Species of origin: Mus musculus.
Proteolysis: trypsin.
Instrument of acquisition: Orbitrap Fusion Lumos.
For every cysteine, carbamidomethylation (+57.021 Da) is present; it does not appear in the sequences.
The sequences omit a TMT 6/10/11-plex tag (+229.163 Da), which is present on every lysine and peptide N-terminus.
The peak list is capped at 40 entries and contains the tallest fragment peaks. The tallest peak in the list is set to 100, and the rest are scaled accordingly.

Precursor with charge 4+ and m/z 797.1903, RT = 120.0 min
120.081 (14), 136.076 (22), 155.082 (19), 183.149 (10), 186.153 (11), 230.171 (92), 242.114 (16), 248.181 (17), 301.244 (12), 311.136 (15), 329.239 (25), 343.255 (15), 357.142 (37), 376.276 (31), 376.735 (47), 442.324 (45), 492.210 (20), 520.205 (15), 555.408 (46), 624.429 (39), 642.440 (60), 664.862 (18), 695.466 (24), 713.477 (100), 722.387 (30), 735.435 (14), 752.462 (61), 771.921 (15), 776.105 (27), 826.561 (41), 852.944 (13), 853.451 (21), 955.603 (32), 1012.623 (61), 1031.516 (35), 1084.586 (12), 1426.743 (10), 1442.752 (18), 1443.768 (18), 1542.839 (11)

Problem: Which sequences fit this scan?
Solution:
- VLLSAIEGIPGSDYVNANYIDGYRK (secure)

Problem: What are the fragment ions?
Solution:
* 713.477 = b5
* 230.171 = cleaved tag
* 1012.623 = b8
* 752.462 = y4
* 642.440 = b4
* 376.735 = y4^2+
* 555.408 = b3
* 442.324 = b2
* 826.561 = b6
* 624.429 = b4-18
* 357.142 = int. PGSD
* 955.603 = b7
* 376.276 = y1
* 329.239 = b1
* 695.466 = b5-18
* 136.076 = Y immonium
* 853.451 = y12^2+ 13C
* 492.210 = int. DYVN
* 155.082 = int. PG
* 664.862 = y9^2+
* 1442.752 = y10
* 242.114 = int. PGS
* 520.205 = int. PGSDY
* 735.435 = y4-17
* 852.944 = y12^2+
* 301.244 = a1

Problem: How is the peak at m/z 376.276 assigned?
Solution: Ion y1 is the peak at m/z 376.276: the last residue (K), charge 1+.

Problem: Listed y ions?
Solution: y1, y4, y9, y10 and y12.